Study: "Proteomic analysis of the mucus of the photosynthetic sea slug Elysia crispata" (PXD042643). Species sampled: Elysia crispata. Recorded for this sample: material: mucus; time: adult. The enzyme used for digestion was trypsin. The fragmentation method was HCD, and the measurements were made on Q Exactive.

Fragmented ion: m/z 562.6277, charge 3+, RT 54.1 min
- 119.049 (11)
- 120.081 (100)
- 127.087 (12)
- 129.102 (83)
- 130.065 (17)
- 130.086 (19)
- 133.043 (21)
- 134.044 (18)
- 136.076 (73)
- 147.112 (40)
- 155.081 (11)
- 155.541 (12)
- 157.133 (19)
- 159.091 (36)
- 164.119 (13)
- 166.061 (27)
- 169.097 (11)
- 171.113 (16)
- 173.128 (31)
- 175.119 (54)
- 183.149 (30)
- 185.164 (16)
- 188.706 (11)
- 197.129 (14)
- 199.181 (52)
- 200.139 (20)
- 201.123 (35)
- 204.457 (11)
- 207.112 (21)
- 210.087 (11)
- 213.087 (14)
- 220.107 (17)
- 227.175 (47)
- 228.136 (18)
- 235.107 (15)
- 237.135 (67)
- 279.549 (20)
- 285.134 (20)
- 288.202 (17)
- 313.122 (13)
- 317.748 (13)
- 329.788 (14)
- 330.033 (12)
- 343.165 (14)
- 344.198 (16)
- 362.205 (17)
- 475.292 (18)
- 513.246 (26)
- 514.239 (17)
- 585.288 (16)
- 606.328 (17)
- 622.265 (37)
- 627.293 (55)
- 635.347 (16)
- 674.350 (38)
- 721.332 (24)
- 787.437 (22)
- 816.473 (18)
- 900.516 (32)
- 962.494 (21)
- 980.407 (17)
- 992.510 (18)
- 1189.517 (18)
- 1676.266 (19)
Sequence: HFDINVSGPLMISQK
P(correct): 0.99
Lower-ranked matches: nothing close
Molecular formula: C75H120N20O22S
Calculated mass: 1684.8607 Da
Explained intensity: 28%
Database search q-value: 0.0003
Protein match: C-factor (RRG08_047097, A0AAE1D2K6)
Protein positions: 116-130
Taxon: Elysia crispata
Measured neutral mass: 1684.861 Da
Residues the ladder does not order: H1-F2, D3-I4, V6-G8, P9-L10, S13-Q14
Interpreted peaks: {"147.112": "y1", "362.205": "y3", "475.292": "y4", "606.328": "y5", "816.473": "y7", "285.134": "b2", "513.246": "b4", "627.293": "b5", "129.102": "y1-18", "130.086": "y1-17", "344.198": "y3-18", "635.347": "y12-17(2+)", "343.165": "internal DIN", "120.081": "imm F"}